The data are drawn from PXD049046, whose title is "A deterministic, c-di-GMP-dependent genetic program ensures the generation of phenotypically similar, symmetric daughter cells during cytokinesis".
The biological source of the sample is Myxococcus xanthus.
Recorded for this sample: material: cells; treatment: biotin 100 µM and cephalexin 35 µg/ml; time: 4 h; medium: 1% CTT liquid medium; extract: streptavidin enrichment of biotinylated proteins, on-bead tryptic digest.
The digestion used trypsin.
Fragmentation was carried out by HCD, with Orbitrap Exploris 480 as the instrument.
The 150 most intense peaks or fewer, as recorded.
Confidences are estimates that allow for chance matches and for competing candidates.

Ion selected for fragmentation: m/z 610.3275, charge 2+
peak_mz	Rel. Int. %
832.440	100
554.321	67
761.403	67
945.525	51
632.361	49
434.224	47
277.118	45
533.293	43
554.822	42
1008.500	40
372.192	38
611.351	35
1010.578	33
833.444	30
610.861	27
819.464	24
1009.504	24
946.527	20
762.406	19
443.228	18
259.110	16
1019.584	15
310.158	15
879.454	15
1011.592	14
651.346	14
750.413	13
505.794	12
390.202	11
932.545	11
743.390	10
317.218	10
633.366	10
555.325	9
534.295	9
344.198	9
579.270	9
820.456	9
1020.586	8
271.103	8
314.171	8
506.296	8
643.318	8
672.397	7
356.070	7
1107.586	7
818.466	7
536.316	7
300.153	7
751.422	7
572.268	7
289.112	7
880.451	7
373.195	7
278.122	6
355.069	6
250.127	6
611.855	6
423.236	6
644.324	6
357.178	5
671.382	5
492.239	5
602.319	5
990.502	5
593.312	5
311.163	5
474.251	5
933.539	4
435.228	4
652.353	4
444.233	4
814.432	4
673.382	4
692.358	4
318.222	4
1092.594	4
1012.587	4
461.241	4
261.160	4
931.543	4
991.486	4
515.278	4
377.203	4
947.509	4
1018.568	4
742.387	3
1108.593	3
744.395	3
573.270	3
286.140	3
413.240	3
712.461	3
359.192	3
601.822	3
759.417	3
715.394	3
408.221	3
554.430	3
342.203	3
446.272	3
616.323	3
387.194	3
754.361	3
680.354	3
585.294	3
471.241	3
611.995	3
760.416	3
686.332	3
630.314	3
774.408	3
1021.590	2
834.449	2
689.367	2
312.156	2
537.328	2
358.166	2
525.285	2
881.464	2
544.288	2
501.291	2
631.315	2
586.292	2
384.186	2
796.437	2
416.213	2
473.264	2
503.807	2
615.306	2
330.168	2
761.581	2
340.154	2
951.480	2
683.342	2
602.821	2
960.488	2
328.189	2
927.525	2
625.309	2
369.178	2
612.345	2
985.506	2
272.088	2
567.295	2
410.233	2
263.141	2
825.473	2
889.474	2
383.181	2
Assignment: SNSLFK[Biotin]GIK
Match probability: 35%
Alternatives: n/a
Assignments: 271.103 [b3-H2O], 272.088 [b3-NH3], 289.112 [b3], 317.218 [y3], 318.222 [y3 iso1], 384.186 [b4-H2O], 601.822 [parent-NH3^2], 671.382 [y4], 818.466 [y5], 931.543 [y6], 1018.568 [y7]